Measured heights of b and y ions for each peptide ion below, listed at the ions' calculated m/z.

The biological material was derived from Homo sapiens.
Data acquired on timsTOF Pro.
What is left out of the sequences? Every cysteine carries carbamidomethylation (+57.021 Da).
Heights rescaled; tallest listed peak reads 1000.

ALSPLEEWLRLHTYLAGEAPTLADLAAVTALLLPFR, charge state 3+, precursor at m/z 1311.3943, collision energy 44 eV
419.240, 297 y(3);
532.324, 583 y(4);
645.408, 462 y(5);
758.492, 456 y(6);
930.577, 456 y(8);
947.515, 652 b(16)++;
1040.547, 348 b(18)++;
1076.065, 443 b(19)++;
1100.683, 367 y(10);
1171.720, 152 y(11);
1284.804, 588 y(12);
1312.726, 1000 y(25)++;
1445.790, 380 b(12)

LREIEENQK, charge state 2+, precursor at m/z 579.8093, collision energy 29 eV
389.214, 417 y(3);
512.319, 583 b(4);
518.257, 341 y(4);
641.362, 687 b(5);
770.404, 1000 b(6);
884.447, 330 b(7);
1012.506, 599 b(8)

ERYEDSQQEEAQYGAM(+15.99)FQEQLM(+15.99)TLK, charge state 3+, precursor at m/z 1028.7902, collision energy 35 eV
361.245, 1000 y(3);
508.280, 637 y(4);
749.423, 657 y(6);
878.465, 647 y(7);
1036.433, 402 b(8)

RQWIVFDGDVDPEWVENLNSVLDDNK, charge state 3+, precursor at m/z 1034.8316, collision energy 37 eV
261.156, 919 y(2);
376.183, 547 y(3);
491.210, 338 y(4);
584.330, 898 b(4);
604.294, 791 y(5);
608.809, 716 b(10)++;
666.323, 764 b(11)++;
680.341, 622 y(12)++;
683.399, 385 b(5);
703.362, 622 y(6);
714.849, 771 b(12)++;
773.381, 365 y(13)++;
779.370, 764 b(13)++;
790.394, 602 y(7);
830.467, 487 b(6);
872.410, 493 b(14)++;
886.428, 1000 y(15)++;
904.437, 716 y(8);
921.944, 547 b(15)++;
945.494, 250 b(7);
986.465, 406 b(16)++;
993.476, 385 y(17)++;
1017.521, 297 y(9);
1043.487, 459 b(17)++;
1117.542, 392 b(9);
1131.564, 521 y(10);
1157.050, 419 b(19)++;
1210.548, 514 y(21)++;
1216.611, 669 b(10);
1260.607, 324 y(11);
1331.638, 351 b(11);
1359.675, 284 y(12)